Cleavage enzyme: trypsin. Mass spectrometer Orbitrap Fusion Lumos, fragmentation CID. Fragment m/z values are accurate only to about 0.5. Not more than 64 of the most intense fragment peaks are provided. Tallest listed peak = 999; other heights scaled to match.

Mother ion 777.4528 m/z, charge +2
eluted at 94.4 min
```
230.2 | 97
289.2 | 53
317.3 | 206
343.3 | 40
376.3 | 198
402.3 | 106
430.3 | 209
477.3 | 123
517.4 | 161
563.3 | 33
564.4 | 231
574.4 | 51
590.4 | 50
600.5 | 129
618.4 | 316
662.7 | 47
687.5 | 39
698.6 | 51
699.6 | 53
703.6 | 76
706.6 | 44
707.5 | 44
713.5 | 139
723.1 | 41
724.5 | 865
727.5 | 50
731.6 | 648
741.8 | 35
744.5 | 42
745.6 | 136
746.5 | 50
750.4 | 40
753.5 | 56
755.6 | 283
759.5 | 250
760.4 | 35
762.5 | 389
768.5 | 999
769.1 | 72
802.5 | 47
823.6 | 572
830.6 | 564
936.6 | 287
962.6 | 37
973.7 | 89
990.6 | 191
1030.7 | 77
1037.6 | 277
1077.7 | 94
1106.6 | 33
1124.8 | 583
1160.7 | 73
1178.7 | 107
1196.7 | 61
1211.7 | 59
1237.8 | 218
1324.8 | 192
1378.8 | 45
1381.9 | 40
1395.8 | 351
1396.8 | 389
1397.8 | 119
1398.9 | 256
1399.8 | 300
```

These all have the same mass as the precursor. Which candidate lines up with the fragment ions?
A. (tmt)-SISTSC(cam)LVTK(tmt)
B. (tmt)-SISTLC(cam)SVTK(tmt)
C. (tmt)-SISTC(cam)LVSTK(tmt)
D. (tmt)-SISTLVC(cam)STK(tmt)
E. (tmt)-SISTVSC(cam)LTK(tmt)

D

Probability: 99%
Peak identities: 376.3: y1 +K(tmt), 477.3: y2 +T, 564.4: y3 +S, 724.5: y4 +C(cam), 823.6: y5 +V, 936.6: y6 +L, 1037.6: y7 +T, 1124.8: y8 +S, 1237.8: y9 +I, 317.3: b1 +(tmt)-S, 430.3: b2 +I, 517.4: b3 +S, 618.4: b4 +T, 731.6: b5 +L, 830.6: b6 +V, 990.6: b7 +C(cam), 1077.7: b8 +S, 1178.7: b9 +T, 706.6: y4-H2O, 707.5: y4-NH3, 1106.6: y8-H2O, 600.5: b4-H2O, 713.5: b5-H2O, 1160.7: b9-H2O, 289.2: a1, 402.3: a2, 590.4: a4, 703.6: a5, 802.5: a6, 962.6: a7, 768.5: prec-H2O++